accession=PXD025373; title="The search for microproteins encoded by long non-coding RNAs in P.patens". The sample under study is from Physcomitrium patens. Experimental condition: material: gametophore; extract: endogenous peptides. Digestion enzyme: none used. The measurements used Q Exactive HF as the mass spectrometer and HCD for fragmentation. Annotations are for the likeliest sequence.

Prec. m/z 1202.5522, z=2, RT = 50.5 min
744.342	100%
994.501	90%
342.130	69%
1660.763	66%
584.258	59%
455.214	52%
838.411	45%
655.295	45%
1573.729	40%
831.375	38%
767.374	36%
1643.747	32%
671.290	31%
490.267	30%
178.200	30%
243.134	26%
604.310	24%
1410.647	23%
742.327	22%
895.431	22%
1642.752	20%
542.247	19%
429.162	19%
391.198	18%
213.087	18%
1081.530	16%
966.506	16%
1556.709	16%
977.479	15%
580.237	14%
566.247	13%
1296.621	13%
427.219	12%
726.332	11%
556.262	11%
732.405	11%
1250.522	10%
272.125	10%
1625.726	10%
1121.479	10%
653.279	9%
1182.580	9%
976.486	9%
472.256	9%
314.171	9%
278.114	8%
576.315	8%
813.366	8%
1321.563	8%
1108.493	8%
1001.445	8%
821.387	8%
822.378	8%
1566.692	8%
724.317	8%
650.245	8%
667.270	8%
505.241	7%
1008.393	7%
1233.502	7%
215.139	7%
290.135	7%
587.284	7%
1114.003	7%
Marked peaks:
213.09 → int(PD)
215.14 → int(EL-CO)
243.13 → int(EL)
272.13 → y3-H2O
278.11 → int(NY)
290.14 → y3
314.17 → int(LEA)
342.13 → int(PDE)
391.20 → b3
429.16 → int(SPDE)
455.21 → int(PDEL)
472.26 → b4-H2O
490.27 → b4
576.32 → a5
584.26 → int(PDELE)
587.28 → b5-NH3
604.31 → b5
655.30 → int(PDELEA)
726.33 → y7-H2O
744.34 → y7
767.37 → b6
813.37 → y8-H2O
821.39 → b7-NH3
822.38 → b15-NH3 2+
831.38 → y8
838.41 → b7
895.43 → b8
966.51 → a9
976.49 → b9-H2O
977.48 → b9-NH3
994.50 → b9
1001.45 → b18 2+
1081.53 → b10
1114.00 → b20-NH3 2+
1182.58 → b11
1296.62 → b12
1556.71 → b14-NH3
1566.69 → y15
1573.73 → b14
1642.75 → b15-H2O
1643.75 → b15-NH3
1660.76 → b15
Leading candidate: FDKVNYAGVSTNNYSPDELEAA
Posterior probability: 0.99
Close rivals: none
Mods: none
Chemical formula: C105H154N26O39
Monoisotopic mass: 2403.0866 Da
Error: +1.3 ppm
Observed mass: 2403.090 Da